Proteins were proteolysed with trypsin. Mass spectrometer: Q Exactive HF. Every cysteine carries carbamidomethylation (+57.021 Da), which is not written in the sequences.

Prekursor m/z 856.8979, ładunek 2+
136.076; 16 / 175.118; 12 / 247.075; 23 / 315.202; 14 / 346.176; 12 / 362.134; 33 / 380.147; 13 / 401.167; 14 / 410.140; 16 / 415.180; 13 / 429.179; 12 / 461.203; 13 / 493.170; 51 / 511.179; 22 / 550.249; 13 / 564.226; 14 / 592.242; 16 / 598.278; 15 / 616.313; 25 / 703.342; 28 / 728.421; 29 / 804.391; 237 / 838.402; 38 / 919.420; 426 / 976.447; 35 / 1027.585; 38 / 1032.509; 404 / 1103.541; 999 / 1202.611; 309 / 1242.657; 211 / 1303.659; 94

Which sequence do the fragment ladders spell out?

The neutral mass of the precursor (m/z 856.8979, 2+) is 1711.781 Da.

y ladder as read from the C-terminus, with water plus a proton (19.018) as the base:
y1 175.118: +156.100 = R
y 616.313: +441.195 = a gap, not read here
y 703.342: +87.029 = S
y 804.391: +101.049 = T
y 919.420: +115.029 = D
y 1032.509: +113.089 = L/I
y 1103.541: +71.032 = A
y 1202.611: +99.070 = V
y 1303.659: +101.048 = T
What remains between the final y ion and the whole peptide (MH+)? 409.13 = a gap, not read here

Take a proton (1.007) as the start and read the b series from the N-terminus:
b2 247.075: +246.068 = a gap that may be D + M (this step gives no order)
b3 410.140: +163.065 = Y
b4 511.179: +101.039 = T

Sequence with mass gaps: <gap 246.068>YTVALDTS<gap 441.195>R. Each L may be isoleucine.

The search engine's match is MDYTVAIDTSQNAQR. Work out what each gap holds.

The gap of 246.068 is MD, calculated 246.067.
The gap of 441.195 is QNAQ, calculated 441.197.
Total: 1711.784 Da calculated, 1711.781 Da from the precursor.

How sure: 99%
Annotated peaks:
  1103.54 y10
  919.42 y8
  1032.51 y9
  1202.61 y11
  804.39 y7
  1303.66 y12
  493.17 b4-H2O
  362.13 int DYT-H2O
  703.34 y6
  616.31 y5
  247.08 b2
  511.18 b4
  136.08 imm. Y
  592.24 b5-H2O
  410.14 b3
  380.15 int DYT
  175.12 y1